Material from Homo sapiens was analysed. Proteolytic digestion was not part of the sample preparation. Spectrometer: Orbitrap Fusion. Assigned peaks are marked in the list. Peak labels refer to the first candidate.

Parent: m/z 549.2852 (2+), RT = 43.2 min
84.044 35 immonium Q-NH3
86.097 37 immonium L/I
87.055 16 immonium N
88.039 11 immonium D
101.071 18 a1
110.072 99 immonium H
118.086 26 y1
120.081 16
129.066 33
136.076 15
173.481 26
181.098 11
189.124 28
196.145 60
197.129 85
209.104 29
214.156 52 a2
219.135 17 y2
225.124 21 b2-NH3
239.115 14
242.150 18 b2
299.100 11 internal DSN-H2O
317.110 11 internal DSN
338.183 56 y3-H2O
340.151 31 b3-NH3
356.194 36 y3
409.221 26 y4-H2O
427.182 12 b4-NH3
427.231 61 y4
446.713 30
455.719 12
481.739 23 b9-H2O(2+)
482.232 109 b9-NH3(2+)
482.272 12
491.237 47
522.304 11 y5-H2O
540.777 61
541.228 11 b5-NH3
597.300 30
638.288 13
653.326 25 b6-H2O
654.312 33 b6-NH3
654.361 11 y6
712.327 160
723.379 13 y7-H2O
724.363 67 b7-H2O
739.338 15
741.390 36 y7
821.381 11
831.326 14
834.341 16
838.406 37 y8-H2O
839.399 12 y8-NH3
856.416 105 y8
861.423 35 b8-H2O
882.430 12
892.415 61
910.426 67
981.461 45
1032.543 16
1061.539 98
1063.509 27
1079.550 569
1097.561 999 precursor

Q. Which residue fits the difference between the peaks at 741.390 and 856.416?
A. The observed gap, 115.026, agrees with the residue mass of aspartate (D), 115.027.

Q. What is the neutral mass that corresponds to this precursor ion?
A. Neutral mass = 2 × (m/z − 1.00728) = 1096.556 Da.

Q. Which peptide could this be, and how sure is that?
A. QIDSNIAHTV - 0.99
Probable second peptide in the scan: RLPDDDPTAV [z=2] - y2 189.124, b4 482.272, b5 597.300, b6 712.327, b8 910.426, b9 981.461